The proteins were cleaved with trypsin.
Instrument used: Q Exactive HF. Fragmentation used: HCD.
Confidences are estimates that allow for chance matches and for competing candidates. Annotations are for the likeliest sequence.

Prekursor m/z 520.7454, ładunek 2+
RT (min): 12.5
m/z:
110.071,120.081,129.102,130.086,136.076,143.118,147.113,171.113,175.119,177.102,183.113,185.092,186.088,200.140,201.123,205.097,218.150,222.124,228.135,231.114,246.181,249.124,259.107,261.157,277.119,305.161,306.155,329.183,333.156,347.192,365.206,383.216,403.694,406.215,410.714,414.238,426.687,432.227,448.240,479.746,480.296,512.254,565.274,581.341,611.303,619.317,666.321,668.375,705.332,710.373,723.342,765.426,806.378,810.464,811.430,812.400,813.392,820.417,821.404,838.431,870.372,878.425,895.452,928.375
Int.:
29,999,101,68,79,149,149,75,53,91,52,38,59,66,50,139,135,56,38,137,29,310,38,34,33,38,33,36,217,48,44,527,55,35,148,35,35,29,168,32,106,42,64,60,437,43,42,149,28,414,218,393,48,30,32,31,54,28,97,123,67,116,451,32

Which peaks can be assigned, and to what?
immonium F	120.081
a2	143.118
b2	171.113
y1	175.119
y7-H2O^2	426.687
y4	565.274
y5	666.321
y6-H2O	705.332
y6	723.342
y7-CH4SO	806.378
y7	870.372

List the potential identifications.
#1 GLM(+15.99)GTFNER 0.99
Likely interfering peptide: EFPSTPHVK (2+, m/z 521.27): y1 147.113, y2 246.181, b2 277.119, y4 480.296, y5 581.341, y6 668.375, y7 765.426